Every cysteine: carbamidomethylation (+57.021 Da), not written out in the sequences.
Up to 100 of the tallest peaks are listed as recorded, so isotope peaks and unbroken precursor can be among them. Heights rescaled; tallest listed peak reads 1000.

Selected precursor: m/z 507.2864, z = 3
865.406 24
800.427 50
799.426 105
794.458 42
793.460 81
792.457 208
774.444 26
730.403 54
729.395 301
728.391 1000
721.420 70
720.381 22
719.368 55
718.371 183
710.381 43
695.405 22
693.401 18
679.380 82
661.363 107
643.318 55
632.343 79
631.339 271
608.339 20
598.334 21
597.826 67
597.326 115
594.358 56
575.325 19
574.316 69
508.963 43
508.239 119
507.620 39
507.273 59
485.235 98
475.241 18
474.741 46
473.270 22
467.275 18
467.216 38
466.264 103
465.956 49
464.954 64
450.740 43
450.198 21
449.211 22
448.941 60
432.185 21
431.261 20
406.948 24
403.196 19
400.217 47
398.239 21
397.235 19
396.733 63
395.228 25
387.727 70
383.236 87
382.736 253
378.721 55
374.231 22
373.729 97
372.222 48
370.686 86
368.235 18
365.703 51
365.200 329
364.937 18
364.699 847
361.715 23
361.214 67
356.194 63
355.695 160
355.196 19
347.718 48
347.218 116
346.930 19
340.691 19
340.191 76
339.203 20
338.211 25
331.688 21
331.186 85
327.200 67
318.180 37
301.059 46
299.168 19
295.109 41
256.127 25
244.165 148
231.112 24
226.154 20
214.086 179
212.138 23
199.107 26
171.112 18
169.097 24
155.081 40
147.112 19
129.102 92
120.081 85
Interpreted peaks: 129.102 is y1-H2O, 147.112 is y1, 155.081 is internal-PG, 169.097 is internal-AP, 171.112 is a2, 199.107 is b2, 226.154 is y2-H2O, 244.165 is y2, 256.127 is internal-PGT, 327.200 is b3, 339.203 is internal-LAPG, 355.196 is y3-NH3, 355.695 is y7-H2O 2+, 356.194 is y7-H2O 2+ 13C, 361.214 is b7 2+, 361.715 is b7 2+ 13C, 364.699 is y7 2+, 365.200 is y7 2+ 13C, 365.703 is y7 2+ 13C2, 372.222 is y3, 387.727 is b8-H2O 2+, 395.228 is internal-PPSL, 396.733 is b8 2+, 397.235 is b8 2+ 13C, 400.217 is y8 2+, 466.264 is internal-PPSLA, 473.270 is y4, 485.235 is internal-PGTTQ, 574.316 is y5, 597.326 is y12 2+, 597.826 is y12 2+ 13C, 608.339 is b6, 631.339 is y6, 632.343 is y6 13C, 710.381 is y7-H2O, 721.420 is b7, 728.391 is y7, 729.395 is y7 13C, 730.403 is y7 13C2, 774.444 is b8-H2O, 792.457 is b8, 793.460 is b8 13C, 794.458 is b8 13C2, 799.426 is y8, 800.427 is y8 13C
Ranked matches:
* PTKPPSLAPGTTQPK (very strong)
PTMs: none
Molecular formula: C68H114N18O21
Calculated monoisotopic mass: 1518.8406 Da
Matched intensity: 64%
Bond coverage: 11 of 14
Protein: UL16-binding protein 1 (ULBP1, Q9BZM6)
Location: 207-221
Species: Homo sapiens
Measured neutral mass: 1518.837 Da

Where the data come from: Derived from Homo sapiens. Tandem mass spectra were obtained by HCD.